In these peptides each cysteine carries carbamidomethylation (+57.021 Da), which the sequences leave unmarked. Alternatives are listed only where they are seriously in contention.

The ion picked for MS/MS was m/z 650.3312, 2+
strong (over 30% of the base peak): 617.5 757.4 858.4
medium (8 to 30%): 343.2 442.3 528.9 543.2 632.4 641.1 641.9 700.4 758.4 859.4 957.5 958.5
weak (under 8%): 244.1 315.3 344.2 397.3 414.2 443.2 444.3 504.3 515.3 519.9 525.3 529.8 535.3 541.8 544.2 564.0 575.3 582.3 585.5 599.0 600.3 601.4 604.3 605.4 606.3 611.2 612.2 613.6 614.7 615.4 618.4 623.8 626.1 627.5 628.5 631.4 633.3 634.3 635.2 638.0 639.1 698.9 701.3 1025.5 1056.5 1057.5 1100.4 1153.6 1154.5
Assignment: DGAVVTGPNDVQK (prob. 0.99)
Monoisotopic mass: 1298.6466 Da; Precursor mass error: +0.9 ppm; Share of listed intensity explained: 55%; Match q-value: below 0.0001; Source protein: Integrin alpha-4 (CGI_10012568, K1R4S2); Organism: Magallana gigas; Neutral mass: 1298.648 Da; Order taken from the database: D1-A3, P8-V11
Fragment matches:
- 700.4: y(6)
- 757.4: y(7)
- 858.4: y(8)
- 957.5: y(9)
- 1056.5: y(10)
- 528.9: y(10)++
- 244.1: b(3)
- 343.2: b(4)
- 442.3: b(5)
- 543.2: b(6)
- 600.3: b(7)
- 1025.5: b(11)
- 1153.6: b(12)
- 525.3: b(6)-H2O
- 582.3: b(7)-H2O
- 315.3: a(4)
- 515.3: a(6)
- 641.1: precursor-H2O++
- 443.2: b(5) 13C
- 544.2: b(6) 13C
- 601.4: b(7) 13C
- 701.3: y(6) 13C
- 758.4: y(7) 13C
- 859.4: y(8) 13C
- 958.5: y(9) 13C
- 1154.5: b(12) 13C

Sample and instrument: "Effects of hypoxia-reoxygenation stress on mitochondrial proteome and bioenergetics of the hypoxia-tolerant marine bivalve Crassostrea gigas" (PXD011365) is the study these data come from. Taxon: Magallana gigas. Sample conditions: material: gill mitochondria; extract: phosphoprotein-enriched mitochondrial proteins. The digestion used trypsin. Low-resolution MS/MS; allow 0.5 m/z on fragment masses.